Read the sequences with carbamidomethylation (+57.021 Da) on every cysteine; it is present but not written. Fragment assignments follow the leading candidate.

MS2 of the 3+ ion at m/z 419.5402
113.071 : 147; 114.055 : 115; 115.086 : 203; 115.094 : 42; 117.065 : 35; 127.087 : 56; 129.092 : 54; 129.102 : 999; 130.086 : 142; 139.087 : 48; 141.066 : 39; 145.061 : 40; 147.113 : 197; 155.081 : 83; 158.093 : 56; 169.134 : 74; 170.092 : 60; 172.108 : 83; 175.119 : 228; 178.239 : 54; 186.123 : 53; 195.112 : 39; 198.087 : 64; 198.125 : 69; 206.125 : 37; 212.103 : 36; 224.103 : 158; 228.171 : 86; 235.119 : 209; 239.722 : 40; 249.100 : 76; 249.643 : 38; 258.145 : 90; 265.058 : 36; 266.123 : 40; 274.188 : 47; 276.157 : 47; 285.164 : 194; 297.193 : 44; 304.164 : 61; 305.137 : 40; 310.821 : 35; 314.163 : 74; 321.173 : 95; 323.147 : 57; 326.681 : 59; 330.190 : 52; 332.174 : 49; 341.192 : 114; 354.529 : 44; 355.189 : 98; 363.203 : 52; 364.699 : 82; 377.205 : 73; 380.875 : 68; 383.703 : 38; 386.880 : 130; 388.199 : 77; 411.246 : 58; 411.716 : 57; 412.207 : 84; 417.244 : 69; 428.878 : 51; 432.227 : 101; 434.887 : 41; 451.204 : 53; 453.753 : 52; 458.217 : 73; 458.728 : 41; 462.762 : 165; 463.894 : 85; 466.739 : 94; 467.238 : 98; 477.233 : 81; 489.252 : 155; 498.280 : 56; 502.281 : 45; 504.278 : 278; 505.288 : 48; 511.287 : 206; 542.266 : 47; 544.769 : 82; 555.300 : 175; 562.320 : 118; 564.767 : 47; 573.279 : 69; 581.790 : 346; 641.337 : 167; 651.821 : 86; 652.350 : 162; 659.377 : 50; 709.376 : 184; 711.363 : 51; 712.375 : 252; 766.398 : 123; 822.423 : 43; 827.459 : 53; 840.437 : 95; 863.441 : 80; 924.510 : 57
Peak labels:
mz,ion
147.11,y1 +K
276.16,y2 +E
377.21,y3 +T
562.32,y5 +GK
659.38,y6 +P
330.19,y6++
235.12,b2 +HP
332.17,b3 +P
129.10,y1-H2O
130.09,y1-NH3
258.15,y2-H2O
364.70,y7-H3PO4++
827.46,y8-H3PO4
924.51,y9-H3PO4
462.76,y9-H3PO4++
511.29,y10-H3PO4++
314.16,b3-H2O
386.88,precursor-H3PO4+++
First choice: HPPVS(+79.97)PGKTEK [99%]
Modified residues: phosphorylation on S5 | Elemental formula: C52H86N15O19P | Theoretical neutral mass: 1255.5962 Da | Backbone bonds with an ion: 7 of 10 | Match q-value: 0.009 | Protein match: Ankyrin-2 (Ank2, Q8C8R3) | Protein's organism: Mus musculus | Neutral mass: 1255.599 Da

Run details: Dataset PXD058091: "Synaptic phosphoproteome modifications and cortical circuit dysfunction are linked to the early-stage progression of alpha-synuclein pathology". Species sampled: Mus musculus. The sample: strain: C57; material: sensorimotor cortex homogenate; treatment: monomeric alpha-synuclein (control); time: 3 months post-injection; extract: phosphopeptide enrichment (PolyMAC). Proteins were proteolysed with trypsin. The instrument was Orbitrap Fusion Lumos, and the fragmentation method was HCD.